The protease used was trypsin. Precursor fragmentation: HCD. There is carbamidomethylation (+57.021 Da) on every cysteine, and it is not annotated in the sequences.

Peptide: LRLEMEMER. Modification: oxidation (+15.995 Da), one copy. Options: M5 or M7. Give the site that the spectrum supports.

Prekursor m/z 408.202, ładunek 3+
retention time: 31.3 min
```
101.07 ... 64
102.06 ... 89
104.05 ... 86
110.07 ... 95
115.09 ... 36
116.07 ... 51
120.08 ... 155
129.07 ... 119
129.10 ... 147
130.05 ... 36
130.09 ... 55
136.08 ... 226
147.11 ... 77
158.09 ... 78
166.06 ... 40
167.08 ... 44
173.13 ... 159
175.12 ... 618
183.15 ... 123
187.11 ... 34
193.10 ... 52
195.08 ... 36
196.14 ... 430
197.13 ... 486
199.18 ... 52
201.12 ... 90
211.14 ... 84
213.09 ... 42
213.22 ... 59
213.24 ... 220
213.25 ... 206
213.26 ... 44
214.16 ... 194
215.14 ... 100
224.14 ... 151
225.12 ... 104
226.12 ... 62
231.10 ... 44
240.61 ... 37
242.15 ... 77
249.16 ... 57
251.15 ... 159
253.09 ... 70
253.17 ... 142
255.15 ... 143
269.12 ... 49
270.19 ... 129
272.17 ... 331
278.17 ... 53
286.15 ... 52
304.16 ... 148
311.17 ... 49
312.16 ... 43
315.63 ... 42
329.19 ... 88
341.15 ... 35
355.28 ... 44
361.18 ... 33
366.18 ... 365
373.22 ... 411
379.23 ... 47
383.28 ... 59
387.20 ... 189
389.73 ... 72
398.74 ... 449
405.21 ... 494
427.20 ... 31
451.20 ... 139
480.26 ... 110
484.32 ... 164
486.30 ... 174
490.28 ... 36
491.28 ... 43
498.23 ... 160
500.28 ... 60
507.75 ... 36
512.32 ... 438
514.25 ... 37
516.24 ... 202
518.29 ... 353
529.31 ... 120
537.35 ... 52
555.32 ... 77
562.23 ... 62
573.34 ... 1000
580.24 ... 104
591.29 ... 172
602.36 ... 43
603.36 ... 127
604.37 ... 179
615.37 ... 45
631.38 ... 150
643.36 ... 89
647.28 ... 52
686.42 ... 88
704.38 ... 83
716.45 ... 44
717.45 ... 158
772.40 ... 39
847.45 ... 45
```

M7 carries the modification: LRLEMEM[Oxidation]ER. A modification at M7 accounts for y3 at 451.20, y4 at 580.24 and b5 at 643.36, whereas one at M5 does not.

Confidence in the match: 99%
Peaks accounted for: immonium E = 102.06, immonium M = 104.05, y1-17 = 158.09, y1 = 175.12, b2-17 = 253.17, b2 = 270.19, y2-18 = 286.15, y2 = 304.16, a3 = 355.28, b3 = 383.28, y3-64 = 387.20, y3 = 451.20, a4 = 484.32, b4 = 512.32, y4-64 = 516.24, y4-18 = 562.23, y4 = 580.24, a5 = 615.37, b5 = 643.36, y5-64 = 647.28, b6 = 772.40